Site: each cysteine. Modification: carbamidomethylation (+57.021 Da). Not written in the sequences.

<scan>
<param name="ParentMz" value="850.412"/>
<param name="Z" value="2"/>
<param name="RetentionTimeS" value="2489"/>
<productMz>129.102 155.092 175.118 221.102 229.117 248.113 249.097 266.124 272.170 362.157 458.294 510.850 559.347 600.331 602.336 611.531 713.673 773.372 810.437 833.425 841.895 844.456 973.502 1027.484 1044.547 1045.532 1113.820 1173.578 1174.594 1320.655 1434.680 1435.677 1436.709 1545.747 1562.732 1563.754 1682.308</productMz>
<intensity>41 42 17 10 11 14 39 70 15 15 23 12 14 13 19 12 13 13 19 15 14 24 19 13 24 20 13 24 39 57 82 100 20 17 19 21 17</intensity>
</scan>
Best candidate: HQNFEAELEANKNR
Probability: 0.99
Lower-ranked matches: none found
Modifications: none
Share of listed intensity explained: 60%
Backbone bonds with an ion: 9 of 13
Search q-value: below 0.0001
Protein: SPTA (MEDL_68691, A0A8S3VPY6)
Residues: 648-661
Precursor neutral mass: 1698.809 Da
Fragment annotation: y12 M+1 (1435.68); y12 (1434.68); b2 (266.12); y11 (1320.66); b2-NH3 (249.10); y7 (844.46); y9 (1044.55); y10 (1173.58); y13 (1562.73); y5 (602.34); y8 (973.50); y13-NH3 (1545.75); y1 (175.12); b3-H2O (362.16); b2-H2O (248.11); p-NH3++ (841.90); y13-NH3++ (773.37)

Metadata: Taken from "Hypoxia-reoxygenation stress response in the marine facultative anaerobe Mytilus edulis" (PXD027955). Source species: Mytilus edulis. The sample: material: digestive gland mitochondria; extract: phosphoprotein enrichment; treatment: hypoxia-reoxygenation (10 min anoxia, 15 min reoxygenation). Cleaved with trypsin. The mass spectrometer was Q Exactive.